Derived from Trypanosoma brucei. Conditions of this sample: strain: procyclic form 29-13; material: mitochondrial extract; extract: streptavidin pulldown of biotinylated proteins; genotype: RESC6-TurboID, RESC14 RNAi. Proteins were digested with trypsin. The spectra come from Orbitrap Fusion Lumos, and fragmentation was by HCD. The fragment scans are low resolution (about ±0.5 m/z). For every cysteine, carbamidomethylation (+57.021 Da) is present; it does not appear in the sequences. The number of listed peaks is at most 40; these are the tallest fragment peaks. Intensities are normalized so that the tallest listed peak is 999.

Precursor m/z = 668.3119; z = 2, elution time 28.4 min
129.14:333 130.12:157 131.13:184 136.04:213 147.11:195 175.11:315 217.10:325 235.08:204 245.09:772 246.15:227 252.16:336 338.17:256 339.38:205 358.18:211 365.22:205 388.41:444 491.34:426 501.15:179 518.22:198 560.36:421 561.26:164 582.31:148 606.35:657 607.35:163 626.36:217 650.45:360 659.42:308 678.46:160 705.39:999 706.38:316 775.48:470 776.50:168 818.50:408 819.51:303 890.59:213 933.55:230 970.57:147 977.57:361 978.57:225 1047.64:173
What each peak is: 147.11 = a2; 175.11 = b2 or y1; 491.34 = y5; 501.15 = b5-NH3; 518.22 = b5; 606.35 = y6; 607.35 = y6 13C; 659.42 = precursor-H2O++; 705.39 = y7; 706.38 = y7 13C; 818.50 = y8; 933.55 = y9; 1047.64 = y10
Call: SSNNDIVDATSGR
How sure: 99%
Close rivals: none
Modified residues: none | Chemical formula: C51H86N18O24 | Error: +2.3 ppm | Cleavages seen: 6 of 12 | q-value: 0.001 | From protein: SET domain-containing protein (Tb10.70.3640, Q38BM6) | Location: 474-486 | Protein's organism: Trypanosoma brucei | Stretches of unproven order: S1-N3, A9-R13